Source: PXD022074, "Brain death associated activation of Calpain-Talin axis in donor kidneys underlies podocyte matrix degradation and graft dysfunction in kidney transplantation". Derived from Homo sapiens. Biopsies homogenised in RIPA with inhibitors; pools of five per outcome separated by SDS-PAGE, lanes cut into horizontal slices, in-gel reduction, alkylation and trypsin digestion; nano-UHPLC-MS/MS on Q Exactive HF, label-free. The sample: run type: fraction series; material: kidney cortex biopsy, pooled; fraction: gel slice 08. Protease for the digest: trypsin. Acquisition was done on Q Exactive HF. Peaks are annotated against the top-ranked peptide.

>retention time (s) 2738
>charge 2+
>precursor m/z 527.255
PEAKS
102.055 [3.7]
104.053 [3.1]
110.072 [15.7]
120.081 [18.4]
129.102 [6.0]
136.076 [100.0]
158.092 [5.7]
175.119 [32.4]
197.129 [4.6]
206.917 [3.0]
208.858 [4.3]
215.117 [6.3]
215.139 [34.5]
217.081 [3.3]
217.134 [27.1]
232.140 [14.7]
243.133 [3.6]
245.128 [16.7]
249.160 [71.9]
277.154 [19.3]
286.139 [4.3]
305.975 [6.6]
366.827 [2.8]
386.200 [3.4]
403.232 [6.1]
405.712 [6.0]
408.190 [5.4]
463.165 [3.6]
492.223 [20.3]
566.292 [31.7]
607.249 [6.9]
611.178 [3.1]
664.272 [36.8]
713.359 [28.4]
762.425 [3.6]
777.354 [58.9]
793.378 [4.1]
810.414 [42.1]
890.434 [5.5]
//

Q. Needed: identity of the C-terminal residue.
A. R, arginine.

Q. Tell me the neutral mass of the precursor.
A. From (m/z − 1.00728) × 2 we get 1052.495 Da.

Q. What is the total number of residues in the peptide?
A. The peptide is 9 residues long.

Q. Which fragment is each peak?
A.
| m/z | ion |
|---|---|
| 175.119 | y1 |
| 232.140 | y2 |
| 492.223 | y4 |
| 607.249 | y5 |
| 664.272 | y6 |
| 777.354 | y7 |
| 890.434 | y8 |
| 277.154 | b2 |
| 158.092 | y1-NH3 |
| 249.160 | a2 |
| 286.139 | int. LGD |
| 102.055 | E immonium |
| 104.053 | M immonium |
| 136.076 | Y immonium |

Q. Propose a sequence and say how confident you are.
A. {"YLLGDMEGR": "99%"}

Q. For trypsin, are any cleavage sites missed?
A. None present.

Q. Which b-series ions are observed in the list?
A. b2.

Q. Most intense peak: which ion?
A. The peak at m/z 136.076 belongs to Y immonium, i.e. the immonium ion of tyrosine.

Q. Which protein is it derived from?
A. DNA damage-binding protein 1 (DDB1, Q16531), residues 271 to 279.